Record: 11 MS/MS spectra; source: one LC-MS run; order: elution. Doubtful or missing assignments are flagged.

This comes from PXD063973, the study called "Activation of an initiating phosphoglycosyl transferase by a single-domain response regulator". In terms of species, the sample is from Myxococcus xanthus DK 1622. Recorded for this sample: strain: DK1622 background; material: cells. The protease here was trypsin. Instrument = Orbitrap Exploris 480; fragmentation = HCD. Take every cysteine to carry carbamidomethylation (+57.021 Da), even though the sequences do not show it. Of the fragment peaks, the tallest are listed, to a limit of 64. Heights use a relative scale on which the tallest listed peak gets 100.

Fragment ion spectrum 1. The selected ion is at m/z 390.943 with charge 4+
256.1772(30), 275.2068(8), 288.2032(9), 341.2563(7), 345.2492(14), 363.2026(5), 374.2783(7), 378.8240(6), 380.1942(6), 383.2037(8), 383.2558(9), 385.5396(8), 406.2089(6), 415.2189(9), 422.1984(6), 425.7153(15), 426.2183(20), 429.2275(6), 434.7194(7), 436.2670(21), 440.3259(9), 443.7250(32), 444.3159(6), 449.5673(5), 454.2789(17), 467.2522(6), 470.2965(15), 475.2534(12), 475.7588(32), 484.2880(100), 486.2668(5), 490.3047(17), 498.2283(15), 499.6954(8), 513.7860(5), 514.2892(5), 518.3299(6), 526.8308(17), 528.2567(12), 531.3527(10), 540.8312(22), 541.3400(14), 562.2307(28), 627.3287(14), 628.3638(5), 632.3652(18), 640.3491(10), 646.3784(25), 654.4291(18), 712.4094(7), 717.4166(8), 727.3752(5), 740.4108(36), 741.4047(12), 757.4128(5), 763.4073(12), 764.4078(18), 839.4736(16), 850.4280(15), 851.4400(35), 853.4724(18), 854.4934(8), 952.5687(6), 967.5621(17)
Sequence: M(ox)REELGSDHPFVK
Conf.: 0.90
Modified residues: oxidation on M1
Share of listed intensity explained: 13%
Assignments: y4 = 490.3047, y7^2 = 415.2189, y8^2 = 443.7250, b4 = 562.2307, y7-H2O^2 = 406.2089, y8-H2O^2 = 434.7194, b4-CH4SO = 498.2283
Likely also present: SMVSMEEVKK, 3+, precursor 389.86. Ions: y2 = 275.2068, y3 = 374.2783, y5 = 632.3652, y6 = 763.4073, y7 = 850.4280

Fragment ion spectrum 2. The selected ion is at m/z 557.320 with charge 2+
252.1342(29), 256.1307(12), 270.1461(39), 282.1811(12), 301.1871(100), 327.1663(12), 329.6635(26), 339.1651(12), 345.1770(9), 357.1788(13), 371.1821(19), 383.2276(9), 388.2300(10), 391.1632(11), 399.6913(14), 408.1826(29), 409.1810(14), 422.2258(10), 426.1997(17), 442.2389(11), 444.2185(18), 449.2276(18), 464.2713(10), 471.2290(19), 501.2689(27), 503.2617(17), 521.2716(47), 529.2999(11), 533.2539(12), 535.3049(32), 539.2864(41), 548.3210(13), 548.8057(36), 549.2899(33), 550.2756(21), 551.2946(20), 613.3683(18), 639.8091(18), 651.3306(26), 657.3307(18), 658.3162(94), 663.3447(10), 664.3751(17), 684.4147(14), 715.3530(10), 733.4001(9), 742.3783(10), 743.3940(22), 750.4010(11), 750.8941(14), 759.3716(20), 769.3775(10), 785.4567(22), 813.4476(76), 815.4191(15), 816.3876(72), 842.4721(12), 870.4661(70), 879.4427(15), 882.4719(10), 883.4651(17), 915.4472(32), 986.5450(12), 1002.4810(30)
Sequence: TLRIEAEGPK
Conf.: 0.90
Modified residues: none
Share of listed intensity explained: 26%
Assignments: y3 = 301.1871, y5 = 501.2689, y7 = 743.3940, b5 = 613.3683, b7 = 813.4476, b8 = 870.4661, y8-NH3 = 882.4719, a7 = 785.4567, a8 = 842.4721, precursor-NH3^2 = 548.8057
Likely also present: VHQGQIEDLTQSTSK, 3+, precursor 557.62. Ions: y4 = 422.2258, b5 = 550.2756, y6 = 651.3306, y8 = 879.4427

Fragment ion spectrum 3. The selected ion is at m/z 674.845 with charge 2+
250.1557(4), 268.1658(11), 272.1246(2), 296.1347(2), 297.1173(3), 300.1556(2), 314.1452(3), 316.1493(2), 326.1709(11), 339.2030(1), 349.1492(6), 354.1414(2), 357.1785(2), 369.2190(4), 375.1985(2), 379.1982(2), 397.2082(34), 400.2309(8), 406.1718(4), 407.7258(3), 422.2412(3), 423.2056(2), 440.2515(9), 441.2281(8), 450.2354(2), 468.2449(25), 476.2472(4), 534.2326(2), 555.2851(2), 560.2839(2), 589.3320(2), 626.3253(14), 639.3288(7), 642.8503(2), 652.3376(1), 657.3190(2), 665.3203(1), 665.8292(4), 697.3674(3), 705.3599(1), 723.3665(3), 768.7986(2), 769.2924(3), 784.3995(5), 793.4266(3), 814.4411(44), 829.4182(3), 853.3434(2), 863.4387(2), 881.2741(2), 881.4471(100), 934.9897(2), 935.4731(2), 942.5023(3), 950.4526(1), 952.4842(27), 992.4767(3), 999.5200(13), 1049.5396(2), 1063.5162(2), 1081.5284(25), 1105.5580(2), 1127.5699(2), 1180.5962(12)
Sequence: APVEAPSAPEPQR
Conf.: 0.99
Modified residues: none
Share of listed intensity explained: 68%
Assignments: y3 = 400.2309, y5 = 626.3253, y6 = 697.3674, y7 = 784.3995, y8 = 881.4471, y8^2 = 441.2281, y9 = 952.4842, y10 = 1081.5284, y11 = 1180.5962, y12^2 = 639.3288, b3 = 268.1658, b4 = 397.2082, b5 = 468.2449, b8 = 723.3665, y8-H2O = 863.4387, y10-H2O = 1063.5162, b3-H2O = 250.1557, b4-H2O = 379.1982, b5-H2O = 450.2354, b8-H2O = 705.3599, a5 = 440.2515, internal VEA = 300.1556, internal PVE = 326.1709

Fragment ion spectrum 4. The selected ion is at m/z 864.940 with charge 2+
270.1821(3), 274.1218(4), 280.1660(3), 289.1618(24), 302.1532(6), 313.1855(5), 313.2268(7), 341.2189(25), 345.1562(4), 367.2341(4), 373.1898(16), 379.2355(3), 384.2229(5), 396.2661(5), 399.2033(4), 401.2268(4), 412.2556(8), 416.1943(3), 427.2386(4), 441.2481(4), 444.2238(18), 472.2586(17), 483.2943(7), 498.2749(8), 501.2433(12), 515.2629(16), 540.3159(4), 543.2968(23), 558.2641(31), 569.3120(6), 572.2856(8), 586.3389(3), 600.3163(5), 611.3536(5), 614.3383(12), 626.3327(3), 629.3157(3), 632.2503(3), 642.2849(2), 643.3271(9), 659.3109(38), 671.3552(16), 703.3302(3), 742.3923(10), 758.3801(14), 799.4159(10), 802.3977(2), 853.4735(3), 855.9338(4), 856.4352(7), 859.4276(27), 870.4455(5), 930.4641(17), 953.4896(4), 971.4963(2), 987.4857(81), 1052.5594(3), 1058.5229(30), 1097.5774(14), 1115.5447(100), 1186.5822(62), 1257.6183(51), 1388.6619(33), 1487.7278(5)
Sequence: AAVVMAAGAGATVTGPDNR
Conf.: 0.99
Modified residues: none
Share of listed intensity explained: 80%
Assignments: y2 = 289.1618, y4 = 501.2433, y5 = 558.2641, y6 = 659.3109, y7 = 758.3801, y8 = 859.4276, y9 = 930.4641, y10 = 987.4857, y11 = 1058.5229, y12 = 1115.5447, y13 = 1186.5822, y14 = 1257.6183, y14^2 = 629.3157, y15 = 1388.6619, y16 = 1487.7278, b4 = 341.2189, b5 = 472.2586, b6 = 543.2968, b7 = 614.3383, b8 = 671.3552, b9 = 742.3923, b10 = 799.4159, b11 = 870.4455, b12 = 971.4963, y6-NH3 = 642.2849, b12-H2O = 953.4896, b13-H2O = 1052.5594, a7 = 586.3389, precursor-H2O^2 = 855.9338, internal AVV = 270.1821, internal MAA = 274.1218, internal VMA = 302.1532, internal VMAA = 373.1898, precursor-H2O^2 isotope = 856.4352

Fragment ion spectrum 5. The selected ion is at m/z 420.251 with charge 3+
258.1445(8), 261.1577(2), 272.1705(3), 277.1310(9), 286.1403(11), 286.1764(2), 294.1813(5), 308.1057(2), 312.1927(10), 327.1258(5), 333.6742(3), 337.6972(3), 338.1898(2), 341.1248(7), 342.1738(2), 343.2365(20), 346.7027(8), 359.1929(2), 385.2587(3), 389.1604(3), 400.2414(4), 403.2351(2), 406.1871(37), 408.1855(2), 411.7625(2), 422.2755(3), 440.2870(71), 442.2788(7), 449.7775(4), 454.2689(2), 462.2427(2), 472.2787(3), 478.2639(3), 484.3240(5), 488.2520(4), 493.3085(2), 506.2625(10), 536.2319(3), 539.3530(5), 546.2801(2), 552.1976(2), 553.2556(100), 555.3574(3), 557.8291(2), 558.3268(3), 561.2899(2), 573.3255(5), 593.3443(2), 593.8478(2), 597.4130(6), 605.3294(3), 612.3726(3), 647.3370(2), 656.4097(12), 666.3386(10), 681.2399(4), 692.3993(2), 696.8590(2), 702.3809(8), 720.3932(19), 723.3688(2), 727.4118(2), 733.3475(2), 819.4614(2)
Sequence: TIKETFVPPVK
Conf.: 0.99
Modified residues: none
Share of listed intensity explained: 33%
Assignments: y4 = 440.2870, y5 = 539.3530, b3 = 343.2365, b4 = 472.2787, b5 = 573.3255, b6 = 720.3932, b7 = 819.4614, y4-H2O = 422.2755, b4-H2O = 454.2689, b6-H2O = 702.3809, a6 = 692.3993, internal VPP = 294.1813, internal KET = 359.1929, internal KETF = 506.2625
Likely also present: DGLFCAR, 2+, precursor 419.70. Ions: b3 = 286.1403, y3 = 406.1871, y4 = 553.2556, y5 = 666.3386

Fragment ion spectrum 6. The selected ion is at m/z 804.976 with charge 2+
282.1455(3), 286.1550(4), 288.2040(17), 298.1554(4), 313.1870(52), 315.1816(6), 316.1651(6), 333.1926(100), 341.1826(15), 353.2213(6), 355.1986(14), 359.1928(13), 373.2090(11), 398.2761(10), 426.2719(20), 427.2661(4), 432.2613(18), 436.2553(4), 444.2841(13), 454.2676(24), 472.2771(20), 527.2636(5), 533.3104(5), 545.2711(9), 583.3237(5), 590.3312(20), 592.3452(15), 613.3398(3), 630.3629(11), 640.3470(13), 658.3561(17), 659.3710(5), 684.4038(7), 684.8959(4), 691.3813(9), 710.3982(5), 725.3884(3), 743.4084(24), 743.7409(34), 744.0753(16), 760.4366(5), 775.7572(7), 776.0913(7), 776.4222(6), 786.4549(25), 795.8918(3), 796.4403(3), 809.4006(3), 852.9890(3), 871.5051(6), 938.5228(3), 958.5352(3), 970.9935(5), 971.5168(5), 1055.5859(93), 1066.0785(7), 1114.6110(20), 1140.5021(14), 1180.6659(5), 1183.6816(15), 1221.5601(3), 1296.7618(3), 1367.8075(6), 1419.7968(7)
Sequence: LQAIKPSPTLALNSR
Conf.: 0.90
Modified residues: none
Share of listed intensity explained: 28%
Assignments: y8 = 871.5051, y8^2 = 436.2553, y9 = 958.5352, y10 = 1055.5859, y11 = 1183.6816, y11^2 = 592.3452, y12 = 1296.7618, y13 = 1367.8075, y13^2 = 684.4038, b3 = 313.1870, b4 = 426.2719, a4 = 398.2761, internal PSP = 282.1455

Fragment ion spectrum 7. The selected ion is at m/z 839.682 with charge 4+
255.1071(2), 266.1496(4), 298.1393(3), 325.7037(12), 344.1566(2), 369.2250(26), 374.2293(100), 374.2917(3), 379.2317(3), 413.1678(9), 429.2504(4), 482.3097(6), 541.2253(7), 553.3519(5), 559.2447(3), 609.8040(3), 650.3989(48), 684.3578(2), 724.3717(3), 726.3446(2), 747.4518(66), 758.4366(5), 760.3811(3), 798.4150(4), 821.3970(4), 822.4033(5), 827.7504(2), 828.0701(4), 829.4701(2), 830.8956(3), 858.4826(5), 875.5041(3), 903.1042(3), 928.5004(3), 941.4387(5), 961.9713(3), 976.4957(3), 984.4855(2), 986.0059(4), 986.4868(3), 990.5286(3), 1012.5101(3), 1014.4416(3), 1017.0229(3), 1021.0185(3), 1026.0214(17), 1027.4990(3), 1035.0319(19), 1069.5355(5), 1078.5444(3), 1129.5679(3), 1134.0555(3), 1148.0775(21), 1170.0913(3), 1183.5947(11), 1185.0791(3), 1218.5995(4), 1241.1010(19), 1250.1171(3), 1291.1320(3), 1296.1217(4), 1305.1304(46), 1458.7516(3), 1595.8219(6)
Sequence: GGASANTPERPPPILHPSTSTPEADQPPALPPR
Conf.: 0.90
Modified residues: none
Share of listed intensity explained: 82%
Assignments: y3 = 369.2250, y4 = 482.3097, y5 = 553.3519, y6 = 650.3989, y6^2 = 325.7037, y7 = 747.4518, y7^2 = 374.2293, y8 = 875.5041, y9 = 990.5286, b5 = 344.1566, b7 = 559.2447, b10 = 941.4387, b15 = 1458.7516, b16 = 1595.8219, b16^2 = 798.4150, b20^2 = 984.4855, b21^2 = 1035.0319, b23^2 = 1148.0775, b24^2 = 1183.5947, b25^2 = 1241.1010, b25^3 = 827.7504, b26^2 = 1305.1304, y8-NH3 = 858.4826, b4-H2O = 255.1071, b21-H2O^2 = 1026.0214, b26-H2O^2 = 1296.1217, internal PPA = 266.1496, internal PEA = 298.1393, internal PPAL = 379.2317, internal PEAD = 413.1678, internal PEADQ = 541.2253

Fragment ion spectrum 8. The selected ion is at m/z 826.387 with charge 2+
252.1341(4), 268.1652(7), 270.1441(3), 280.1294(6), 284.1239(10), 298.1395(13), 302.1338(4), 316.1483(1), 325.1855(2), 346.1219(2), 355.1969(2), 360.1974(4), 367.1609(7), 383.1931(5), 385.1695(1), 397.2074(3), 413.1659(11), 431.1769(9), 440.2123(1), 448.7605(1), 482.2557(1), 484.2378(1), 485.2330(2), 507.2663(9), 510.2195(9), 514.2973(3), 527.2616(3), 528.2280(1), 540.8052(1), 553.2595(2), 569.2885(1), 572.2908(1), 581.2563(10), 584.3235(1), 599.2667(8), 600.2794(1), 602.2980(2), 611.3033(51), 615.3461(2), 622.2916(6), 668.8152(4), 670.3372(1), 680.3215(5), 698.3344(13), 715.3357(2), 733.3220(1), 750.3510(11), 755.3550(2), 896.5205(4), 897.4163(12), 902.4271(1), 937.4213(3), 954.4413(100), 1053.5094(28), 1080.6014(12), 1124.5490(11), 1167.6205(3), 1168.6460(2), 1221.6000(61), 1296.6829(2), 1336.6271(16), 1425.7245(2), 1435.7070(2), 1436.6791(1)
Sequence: ESVDPAVGFQDFQGR
Conf.: 0.99
Modified residues: none
Share of listed intensity explained: 86%
Assignments: y3 = 360.1974, y4 = 507.2663, y5 = 622.2916, y6 = 750.3510, y7 = 897.4163, y8 = 954.4413, y9 = 1053.5094, y9^2 = 527.2616, y10 = 1124.5490, y11 = 1221.6000, y11^2 = 611.3033, y12 = 1336.6271, y12^2 = 668.8152, y13 = 1435.7070, b3 = 316.1483, b4 = 431.1769, b5 = 528.2280, b6 = 599.2667, b7 = 698.3344, b8 = 755.3550, b9 = 902.4271, y6-NH3 = 733.3220, y7-H2O^2 = 440.2123, y8-NH3 = 937.4213, y11-H2O^2 = 602.2980, b3-H2O = 298.1395, b4-H2O = 413.1659, b5-H2O = 510.2195, b6-H2O = 581.2563, b7-H2O = 680.3215, a7 = 670.3372, internal PAV = 268.1652, internal DPA = 284.1239, internal SVD = 302.1338, internal PAVG = 325.1855, internal VDPA = 383.1931
Likely also present: LIEESPSPALTPELR, 2+, precursor 826.45. Ions: y4 = 514.2973, b5 = 572.2908, y5 = 615.3461, y8 = 896.5205, y10 = 1080.6014, y12 = 1296.6829, y13 = 1425.7245

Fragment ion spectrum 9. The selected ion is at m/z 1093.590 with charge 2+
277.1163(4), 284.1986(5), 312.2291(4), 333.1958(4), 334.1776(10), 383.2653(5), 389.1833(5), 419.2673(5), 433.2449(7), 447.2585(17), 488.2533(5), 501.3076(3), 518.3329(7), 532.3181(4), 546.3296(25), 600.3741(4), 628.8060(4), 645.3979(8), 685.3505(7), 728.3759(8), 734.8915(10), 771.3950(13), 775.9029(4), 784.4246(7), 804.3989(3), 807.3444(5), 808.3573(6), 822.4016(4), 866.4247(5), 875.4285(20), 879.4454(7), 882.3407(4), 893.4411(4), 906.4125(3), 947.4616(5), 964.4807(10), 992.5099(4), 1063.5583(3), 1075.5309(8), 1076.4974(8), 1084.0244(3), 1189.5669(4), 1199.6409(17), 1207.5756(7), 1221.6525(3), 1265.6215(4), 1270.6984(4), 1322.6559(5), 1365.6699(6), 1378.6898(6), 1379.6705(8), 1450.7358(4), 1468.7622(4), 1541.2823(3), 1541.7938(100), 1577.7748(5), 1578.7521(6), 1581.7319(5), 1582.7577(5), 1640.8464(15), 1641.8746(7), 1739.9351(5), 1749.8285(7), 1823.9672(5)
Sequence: LVAYVVPSSAPSAGQLEASALR
Conf.: 0.90
Modified residues: none
Share of listed intensity explained: 46%
Assignments: y12 = 1199.6409, y13 = 1270.6984, y16 = 1541.7938, y16^2 = 771.3950, y17 = 1640.8464, y18 = 1739.9351, b3 = 284.1986, b4 = 447.2585, b5 = 546.3296, b6 = 645.3979, a4 = 419.2673, a5 = 518.3329, internal VAY = 334.1776, internal VAYV = 433.2449

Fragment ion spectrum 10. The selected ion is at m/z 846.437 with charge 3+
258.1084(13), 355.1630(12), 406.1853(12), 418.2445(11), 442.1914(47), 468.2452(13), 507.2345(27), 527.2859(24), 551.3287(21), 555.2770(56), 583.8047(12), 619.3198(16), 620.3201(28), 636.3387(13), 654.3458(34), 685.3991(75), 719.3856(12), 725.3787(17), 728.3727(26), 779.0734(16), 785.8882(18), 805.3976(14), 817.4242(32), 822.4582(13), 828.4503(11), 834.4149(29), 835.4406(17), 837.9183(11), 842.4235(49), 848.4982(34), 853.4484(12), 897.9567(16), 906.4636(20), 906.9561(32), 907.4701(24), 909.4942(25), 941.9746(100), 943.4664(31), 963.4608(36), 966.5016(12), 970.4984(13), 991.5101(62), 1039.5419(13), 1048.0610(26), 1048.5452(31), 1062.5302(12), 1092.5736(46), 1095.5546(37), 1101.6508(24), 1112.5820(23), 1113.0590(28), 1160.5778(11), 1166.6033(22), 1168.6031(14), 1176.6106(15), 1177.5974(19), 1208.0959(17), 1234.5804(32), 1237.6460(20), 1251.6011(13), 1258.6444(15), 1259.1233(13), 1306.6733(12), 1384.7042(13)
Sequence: IGLTVHNLPGVMAGDVEDVITACR
Conf.: 0.90
Modified residues: only the fixed ones
Share of listed intensity explained: 17%
Assignments: y3 = 406.1853, y4 = 507.2345, y5 = 620.3201, y6 = 719.3856, y7 = 834.4149, y8 = 963.4608, y9 = 1062.5302, y11 = 1234.5804, b8 = 848.4982, b11 = 1101.6508, b11^2 = 551.3287
Likely also present: SPQELVAQLDAFAAGESHPGLSVGR, 3+, precursor 846.10. Ions: y4 = 418.2445, b4 = 442.1914, b5 = 555.2770, b6 = 654.3458, y7 = 685.3991, y8 = 822.4582, b8 = 853.4484, y9 = 909.4942, y11 = 1095.5546, y14 = 1384.7042

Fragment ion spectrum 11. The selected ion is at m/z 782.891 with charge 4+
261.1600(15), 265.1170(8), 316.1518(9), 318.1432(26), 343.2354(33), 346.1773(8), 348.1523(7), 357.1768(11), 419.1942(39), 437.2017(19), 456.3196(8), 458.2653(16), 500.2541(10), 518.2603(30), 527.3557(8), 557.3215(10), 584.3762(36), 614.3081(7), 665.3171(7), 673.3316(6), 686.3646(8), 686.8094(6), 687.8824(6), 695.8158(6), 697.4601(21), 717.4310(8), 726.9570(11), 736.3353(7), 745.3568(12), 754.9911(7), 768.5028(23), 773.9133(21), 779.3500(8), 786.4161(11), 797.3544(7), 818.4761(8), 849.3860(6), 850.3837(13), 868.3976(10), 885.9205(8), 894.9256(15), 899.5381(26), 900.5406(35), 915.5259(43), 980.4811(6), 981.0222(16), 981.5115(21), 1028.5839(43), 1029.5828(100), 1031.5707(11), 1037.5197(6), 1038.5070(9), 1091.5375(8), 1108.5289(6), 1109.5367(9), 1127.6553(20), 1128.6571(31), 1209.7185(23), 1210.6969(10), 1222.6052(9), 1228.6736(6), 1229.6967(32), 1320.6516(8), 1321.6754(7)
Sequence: LFSVEAPDADDSKDFTTFLNPTSLQTLR
Conf.: 0.60
Other candidates: something else 0.40
Assignments: y6 = 717.4310, y7 = 818.4761, y8 = 915.5259, y8^2 = 458.2653, y9 = 1029.5828, b2 = 261.1600, y19-NH3^2 = 1091.5375
Likely also present: ATYTVEMALGALVPK, 2+, precursor 782.43. Ions: y3 = 343.2354, b4 = 437.2017, y4 = 456.3196, y5 = 527.3557, y6 = 584.3762, b6 = 665.3171, y7 = 697.4601, y8 = 768.5028, y9 = 899.5381, b9 = 980.4811, y10 = 1028.5839, y11 = 1127.6553